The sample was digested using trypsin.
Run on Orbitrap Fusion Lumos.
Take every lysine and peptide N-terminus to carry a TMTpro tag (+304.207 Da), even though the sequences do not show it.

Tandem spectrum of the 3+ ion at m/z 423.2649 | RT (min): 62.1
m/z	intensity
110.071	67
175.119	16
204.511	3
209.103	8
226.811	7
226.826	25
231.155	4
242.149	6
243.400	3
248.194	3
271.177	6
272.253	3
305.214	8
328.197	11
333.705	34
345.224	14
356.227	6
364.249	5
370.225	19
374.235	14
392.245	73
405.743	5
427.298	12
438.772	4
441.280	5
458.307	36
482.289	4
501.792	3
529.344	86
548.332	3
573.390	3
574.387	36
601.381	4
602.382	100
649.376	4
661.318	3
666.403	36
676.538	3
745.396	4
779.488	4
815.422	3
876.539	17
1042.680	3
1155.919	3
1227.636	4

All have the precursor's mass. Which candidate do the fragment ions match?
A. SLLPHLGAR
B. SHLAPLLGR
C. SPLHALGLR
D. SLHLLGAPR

The answer is C, SPLHALGLR. Match counts for b and y ions: 4 for A, 7 for B, 13 for C and 4 for D.

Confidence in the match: near certain, 99%
Assigned peaks: 175.119 is y1+, 345.224 is y3+, 458.307 is y4+, 529.344 is y5+, 666.403 is y6+, 333.705 is y6++, 779.488 is y7+, 876.539 is y8+, 438.772 is y8++, 392.245 is b1+, 602.382 is b3+, 370.225 is b4++, 405.743 is b5++, 271.177 is y2-NH3+, 328.197 is y3-NH3+, 441.280 is y4-NH3+, 649.376 is y6-NH3+, 364.249 is a1+, 574.387 is a3+, 209.103 is int HA, 242.149 is int ALG, 110.071 is imm H, 305.214 is intact tag